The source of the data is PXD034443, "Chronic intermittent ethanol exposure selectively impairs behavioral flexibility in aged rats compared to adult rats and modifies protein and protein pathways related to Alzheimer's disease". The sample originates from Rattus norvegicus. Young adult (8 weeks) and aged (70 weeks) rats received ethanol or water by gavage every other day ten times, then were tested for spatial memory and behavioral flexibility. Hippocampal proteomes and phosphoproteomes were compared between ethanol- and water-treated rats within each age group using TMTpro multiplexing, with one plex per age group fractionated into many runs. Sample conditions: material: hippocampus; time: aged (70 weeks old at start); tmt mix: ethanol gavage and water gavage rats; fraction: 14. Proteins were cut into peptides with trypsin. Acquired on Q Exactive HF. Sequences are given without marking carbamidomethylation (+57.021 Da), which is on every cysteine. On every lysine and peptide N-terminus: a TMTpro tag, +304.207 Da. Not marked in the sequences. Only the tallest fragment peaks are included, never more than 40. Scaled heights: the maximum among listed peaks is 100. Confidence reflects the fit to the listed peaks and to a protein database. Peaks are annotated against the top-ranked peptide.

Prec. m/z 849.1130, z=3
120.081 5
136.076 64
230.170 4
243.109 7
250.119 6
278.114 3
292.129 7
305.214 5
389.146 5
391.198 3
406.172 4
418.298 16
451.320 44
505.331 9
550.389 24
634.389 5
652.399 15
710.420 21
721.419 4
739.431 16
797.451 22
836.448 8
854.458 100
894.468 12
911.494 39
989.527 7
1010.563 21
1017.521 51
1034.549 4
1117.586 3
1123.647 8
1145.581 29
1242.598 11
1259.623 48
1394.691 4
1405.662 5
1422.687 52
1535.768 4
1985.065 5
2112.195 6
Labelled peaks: 451.320: y1 +K; 550.389: y2 +V; 710.420: y3 +C; 797.451: y4 +S; 911.494: y5 +N; 1010.563: y6 +V; 1123.647: y7 +L; 418.298: b1 +I; 505.331: b2 +S; 652.399: b3 +F; 739.431: b4 +S; 854.458: b5 +D; 1017.521: b6 +Y; 1145.581: b7 +Q; 1259.623: b8 +N; 1422.687: b9 +Y; 1535.768: b10 +L; 894.468: y5-NH3; 634.389: b3-H2O; 721.419: b4-H2O; 836.448: b5-H2O; 1242.598: b8-NH3; 1405.662: b9-NH3; 989.527: a6; 1117.586: a7; 1394.691: a9; 243.109: internal QN; 250.119: internal NY-CO; 278.114: internal NY; 292.129: internal YQ; 391.198: internal NYL; 406.172: internal YQN; 120.081: F immonium; 136.076: Y immonium; 305.214: intact tag
Putative peptide: ISFSDYQNYLVNSCVK
Certainty: near certain
Other possibilities: n/a
Modified residues: only the fixed ones | Matched intensity: 97% | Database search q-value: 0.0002 | Source protein: RAS guanyl-releasing protein 1 (Rasgrp1, Q9R1K8) | Stretches of unproven order: none